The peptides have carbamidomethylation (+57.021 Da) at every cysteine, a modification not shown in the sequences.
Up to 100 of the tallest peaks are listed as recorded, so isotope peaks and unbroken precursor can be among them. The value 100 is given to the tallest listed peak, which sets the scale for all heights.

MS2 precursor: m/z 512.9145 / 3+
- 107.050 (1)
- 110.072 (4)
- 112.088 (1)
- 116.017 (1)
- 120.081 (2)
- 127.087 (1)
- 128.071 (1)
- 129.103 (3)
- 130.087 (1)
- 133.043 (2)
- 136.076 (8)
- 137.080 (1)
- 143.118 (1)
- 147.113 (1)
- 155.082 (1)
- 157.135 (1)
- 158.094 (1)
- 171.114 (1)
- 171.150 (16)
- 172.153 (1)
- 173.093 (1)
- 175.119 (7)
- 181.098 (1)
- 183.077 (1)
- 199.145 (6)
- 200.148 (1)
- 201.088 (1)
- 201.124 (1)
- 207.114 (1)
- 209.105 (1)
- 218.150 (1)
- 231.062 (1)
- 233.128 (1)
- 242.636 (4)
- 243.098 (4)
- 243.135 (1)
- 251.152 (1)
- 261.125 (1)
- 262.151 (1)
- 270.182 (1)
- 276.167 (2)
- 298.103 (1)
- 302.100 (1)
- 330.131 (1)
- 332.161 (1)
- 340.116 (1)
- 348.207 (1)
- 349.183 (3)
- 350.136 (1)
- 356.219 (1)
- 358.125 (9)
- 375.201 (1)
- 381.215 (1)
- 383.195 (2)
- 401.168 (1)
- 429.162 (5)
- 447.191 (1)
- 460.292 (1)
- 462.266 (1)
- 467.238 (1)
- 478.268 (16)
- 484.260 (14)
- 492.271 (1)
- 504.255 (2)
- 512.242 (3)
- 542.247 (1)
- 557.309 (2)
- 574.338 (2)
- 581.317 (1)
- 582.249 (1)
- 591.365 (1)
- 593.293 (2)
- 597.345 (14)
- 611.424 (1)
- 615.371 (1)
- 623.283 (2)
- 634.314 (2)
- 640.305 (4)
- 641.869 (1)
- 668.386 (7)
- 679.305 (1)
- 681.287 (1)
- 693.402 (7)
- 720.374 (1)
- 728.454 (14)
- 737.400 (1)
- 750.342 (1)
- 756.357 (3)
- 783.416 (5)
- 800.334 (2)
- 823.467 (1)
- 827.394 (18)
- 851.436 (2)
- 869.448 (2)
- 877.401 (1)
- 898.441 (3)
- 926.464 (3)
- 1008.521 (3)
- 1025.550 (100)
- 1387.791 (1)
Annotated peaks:
112.09: imm. R-17
120.08: imm. F
133.04: imm. C(cam)
136.08: imm. Y
137.08: imm. Y 13C
158.09: y1-17
175.12: y1
262.15: y2
332.16: y3-17
349.18: y3
460.29: b4
557.31: b5-17
574.34: b5
623.28: y5-17
640.31: y5
720.37: b6-17
737.40: b6
800.33: y6
First choice: KAFINYCQYSSR (highly likely, 90%)
Formula: C68H101N19O20S | Calculated mass: 1535.7191 Da | Mass error: +1.7 ppm | Intensity explained: 12% | Cleavages seen: 7 of 11 | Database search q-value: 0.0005 | Order not fixed by the main ion series: K1-I4, Q8-Y9

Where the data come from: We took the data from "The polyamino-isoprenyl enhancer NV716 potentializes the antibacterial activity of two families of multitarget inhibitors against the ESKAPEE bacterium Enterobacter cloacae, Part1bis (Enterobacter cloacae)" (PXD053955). Organism: Enterobacter cloacae. Experimental condition: strain: ATCC 23355; material: cell lysate; extract: streptavidin enrichment of click-labelled proteins. The proteins were cleaved with trypsin. Spectra from Q Exactive Plus. Fragment m/z values are singly charged equivalents where a charge could be assigned, and as recorded otherwise.